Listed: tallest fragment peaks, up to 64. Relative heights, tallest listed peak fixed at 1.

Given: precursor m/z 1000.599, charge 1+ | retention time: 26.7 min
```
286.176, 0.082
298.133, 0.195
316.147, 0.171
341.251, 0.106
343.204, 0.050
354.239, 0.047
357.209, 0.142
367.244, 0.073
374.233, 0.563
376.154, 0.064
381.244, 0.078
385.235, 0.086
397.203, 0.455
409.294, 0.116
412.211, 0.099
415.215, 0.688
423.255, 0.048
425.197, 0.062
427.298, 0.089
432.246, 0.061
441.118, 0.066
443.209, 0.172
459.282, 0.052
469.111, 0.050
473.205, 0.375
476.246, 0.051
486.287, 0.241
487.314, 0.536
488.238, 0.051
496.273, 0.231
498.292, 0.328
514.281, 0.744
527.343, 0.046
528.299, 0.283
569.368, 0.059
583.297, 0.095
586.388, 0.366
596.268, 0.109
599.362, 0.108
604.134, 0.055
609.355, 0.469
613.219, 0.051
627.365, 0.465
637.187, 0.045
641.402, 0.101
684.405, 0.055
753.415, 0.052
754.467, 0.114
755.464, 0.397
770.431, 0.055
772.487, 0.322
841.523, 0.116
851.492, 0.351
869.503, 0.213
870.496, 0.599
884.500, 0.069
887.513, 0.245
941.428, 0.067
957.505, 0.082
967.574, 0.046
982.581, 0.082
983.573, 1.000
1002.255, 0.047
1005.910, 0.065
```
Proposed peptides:
1. VESVVIKNL | 99%
Modifications: none | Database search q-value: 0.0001 | Observed mass: 999.592 Da | Stretches of unproven order: V1-E2
Peak assignments: y3+ at 374.23; y4+ at 487.31; y5+ at 586.39; y7+ at 772.49; b3+ at 316.15; b4+ at 415.22; b5+ at 514.28; b6+ at 627.37; b7+ at 755.46; b8+ at 869.50; y5-NH3+ at 569.37; y7-H2O+ at 754.47; y8-NH3+ at 884.50; b4-H2O+ at 397.20; b5-H2O+ at 496.27; b6-H2O+ at 609.36; b8-H2O+ at 851.49; a5+ at 486.29; a6+ at 599.36; parent-H2O+ at 982.58; parent-NH3+ at 983.57; internal SVV at 286.18; internal VIK at 341.25

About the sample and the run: The sample under study is from Homo sapiens. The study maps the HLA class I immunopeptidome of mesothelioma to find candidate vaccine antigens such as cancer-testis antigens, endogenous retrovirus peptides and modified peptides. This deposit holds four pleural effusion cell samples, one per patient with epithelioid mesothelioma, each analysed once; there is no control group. Experimental condition: material: pleural effusion cells; clinical group: epithelioid malignant pleural mesothelioma; extract: HLA class I peptides (W6/32 immunoprecipitation). Keep in mind that nobody digested this sample with a protease before measuring it. The experiment used Bruker Daltonics timsTOF series as its mass spectrometer.